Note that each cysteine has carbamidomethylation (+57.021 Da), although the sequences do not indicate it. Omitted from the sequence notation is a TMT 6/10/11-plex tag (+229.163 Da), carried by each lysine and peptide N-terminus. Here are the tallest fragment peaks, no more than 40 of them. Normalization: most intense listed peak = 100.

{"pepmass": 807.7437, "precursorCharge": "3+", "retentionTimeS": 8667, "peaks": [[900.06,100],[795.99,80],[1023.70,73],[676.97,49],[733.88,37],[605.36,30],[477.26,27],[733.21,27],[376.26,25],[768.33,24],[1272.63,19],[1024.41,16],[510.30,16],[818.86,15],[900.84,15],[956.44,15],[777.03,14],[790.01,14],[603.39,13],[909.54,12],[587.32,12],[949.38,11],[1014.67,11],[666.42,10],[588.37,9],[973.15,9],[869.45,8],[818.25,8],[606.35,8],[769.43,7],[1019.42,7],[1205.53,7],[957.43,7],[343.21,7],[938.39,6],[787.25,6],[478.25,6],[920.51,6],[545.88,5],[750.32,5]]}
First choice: CPTTCGIADFLSTYQTK (prob. 99%)
PTMs: only the fixed ones
Theoretical neutral mass: 2420.2122 Da
Matched intensity: 69%
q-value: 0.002
Protein match: Fibrinogen gamma chain (FGG, P02679)
Position in protein: 45-61
Species: Homo sapiens
Neutral mass: 2420.209 Da
Peptide ends: one end was not made by the enzyme
Explained peaks:
- y1+, 376.26
- y2+, 477.26
- y2+ isotope, 478.25
- b7++, 510.30
- b8++, 545.88
- y3-H2O+, 587.32
- b9++, 603.39
- y3+, 605.36
- y3+ isotope, 606.35
- y9++, 666.42
- b10++, 676.97
- b11++, 733.21
- y4+, 768.33
- y4+ isotope, 769.43
- b12++, 777.03
- y12++, 787.25
- b13-H2O++ or b13-NH3++, 818.86
- y5+, 869.45
- b14-H2O++, 900.06
- y6-H2O+, 938.39
- y6+, 956.44
- y6+ isotope, 957.43
- b15++, 973.15
- b16-H2O++, 1014.67
- b7+, 1019.42
- b16++, 1023.70
- b9+, 1205.53

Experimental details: The specimen is from Homo sapiens. The peptides come from proteins digested with trypsin. Instrument = Orbitrap Fusion; fragmentation = CID. Fragment tolerance: 0.5 m/z.